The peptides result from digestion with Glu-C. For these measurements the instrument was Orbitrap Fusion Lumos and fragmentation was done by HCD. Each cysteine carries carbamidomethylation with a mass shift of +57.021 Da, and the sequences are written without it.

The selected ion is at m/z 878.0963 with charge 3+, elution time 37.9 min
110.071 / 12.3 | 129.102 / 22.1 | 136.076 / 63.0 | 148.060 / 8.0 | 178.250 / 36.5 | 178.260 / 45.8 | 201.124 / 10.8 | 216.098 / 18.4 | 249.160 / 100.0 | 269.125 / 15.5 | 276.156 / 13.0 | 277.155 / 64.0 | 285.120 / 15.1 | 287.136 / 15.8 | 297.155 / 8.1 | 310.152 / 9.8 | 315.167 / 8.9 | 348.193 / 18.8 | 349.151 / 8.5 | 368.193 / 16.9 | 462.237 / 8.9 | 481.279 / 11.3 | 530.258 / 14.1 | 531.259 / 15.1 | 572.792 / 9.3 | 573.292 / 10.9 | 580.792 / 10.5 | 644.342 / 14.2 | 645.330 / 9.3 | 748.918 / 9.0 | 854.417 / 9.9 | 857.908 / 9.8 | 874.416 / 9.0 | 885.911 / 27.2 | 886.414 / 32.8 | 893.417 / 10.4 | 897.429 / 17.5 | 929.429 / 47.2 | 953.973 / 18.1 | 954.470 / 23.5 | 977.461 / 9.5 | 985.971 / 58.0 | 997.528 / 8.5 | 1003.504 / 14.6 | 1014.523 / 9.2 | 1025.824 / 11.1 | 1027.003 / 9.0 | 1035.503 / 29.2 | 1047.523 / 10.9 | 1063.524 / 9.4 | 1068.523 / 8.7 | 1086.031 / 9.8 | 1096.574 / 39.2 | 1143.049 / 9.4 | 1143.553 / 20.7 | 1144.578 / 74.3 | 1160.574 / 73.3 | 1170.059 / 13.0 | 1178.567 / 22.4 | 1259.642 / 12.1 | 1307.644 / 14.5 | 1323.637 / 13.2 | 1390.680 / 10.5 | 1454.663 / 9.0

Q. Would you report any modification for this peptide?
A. Yes, modified as follows: oxidation on M21.

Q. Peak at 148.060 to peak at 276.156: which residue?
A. Peak-to-peak difference 128.096; matches lysine (K), residue mass 128.095.

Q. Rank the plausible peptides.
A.
1) LYANTVLSGGTTMYPGIADRM[Oxidation]QKE (confidence 98%)

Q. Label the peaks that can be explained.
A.
- 136.076: Imm-Y
- 148.060: y1
- 201.124: int(TV)
- 216.098: int(NT)
- 249.160: a2
- 269.125: int(ANT-H2O)
- 276.156: y2
- 277.155: b2
- 287.136: int(ANT)
- 297.155: int(NTV-H2O)
- 315.167: int(NTV)
- 348.193: b3
- 349.151: int(YAN)
- 462.237: b4
- 580.792: y10²⁺
- 644.342: b6-H2O
- 645.330: b6-NH3
- 885.911: y16²⁺
- 886.414: y16²⁺ iso1
- 893.417: y7
- 897.429: y17-CH4SO²⁺
- 929.429: y17²⁺
- 953.973: y18-CH4SO²⁺
- 954.470: y18-CH4SO²⁺ iso1
- 977.461: y18-NH3²⁺
- 985.971: y18²⁺
- 1003.504: y19-CH4SO²⁺
- 1035.503: y19²⁺
- 1063.524: y9
- 1086.031: y20²⁺
- 1096.574: y10-CH4SO
- 1143.049: y21²⁺
- 1143.553: y10-NH3
- 1160.574: y10
- 1170.059: b22-H2O²⁺
- 1178.567: y22²⁺
- 1259.642: y11-CH4SO
- 1323.637: y11
- 1390.680: y12-CH4SO

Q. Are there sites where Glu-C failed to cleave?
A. It has none.

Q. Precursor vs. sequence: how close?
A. The theoretical value, m/z 878.0964, yields a relative error of -0.1 ppm.